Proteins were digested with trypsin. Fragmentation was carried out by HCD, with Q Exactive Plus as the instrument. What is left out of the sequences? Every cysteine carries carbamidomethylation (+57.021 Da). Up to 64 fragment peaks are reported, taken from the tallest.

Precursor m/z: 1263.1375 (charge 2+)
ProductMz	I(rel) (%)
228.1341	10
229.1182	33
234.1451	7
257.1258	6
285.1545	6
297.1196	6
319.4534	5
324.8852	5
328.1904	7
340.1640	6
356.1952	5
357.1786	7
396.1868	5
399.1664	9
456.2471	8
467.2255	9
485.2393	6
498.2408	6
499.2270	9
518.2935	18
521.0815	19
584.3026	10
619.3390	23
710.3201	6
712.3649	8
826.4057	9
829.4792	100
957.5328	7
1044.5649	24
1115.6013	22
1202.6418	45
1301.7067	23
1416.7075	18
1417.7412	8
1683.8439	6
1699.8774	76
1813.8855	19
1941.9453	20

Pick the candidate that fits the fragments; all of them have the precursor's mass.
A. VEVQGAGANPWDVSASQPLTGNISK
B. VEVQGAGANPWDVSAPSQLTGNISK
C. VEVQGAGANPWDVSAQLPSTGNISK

A

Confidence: 0.99
What each peak is:
- 228.1341: internal VQ
- 229.1182: b2
- 234.1451: y2
- 257.1258: internal QGA
- 285.1545: internal VQG
- 328.1904: b3
- 340.1640: internal GANP
- 356.1952: internal VQGA
- 357.1786: internal EVQ
- 399.1664: internal PWD
- 456.2471: b4
- 518.2935: y5
- 584.3026: b6
- 619.3390: y6
- 712.3649: b8
- 826.4057: b9
- 829.4792: y8
- 957.5328: y9
- 1044.5649: y10
- 1115.6013: y11
- 1202.6418: y12
- 1301.7067: y13
- 1416.7075: y14
- 1699.8774: y16
- 1813.8855: y17
- 1941.9453: y19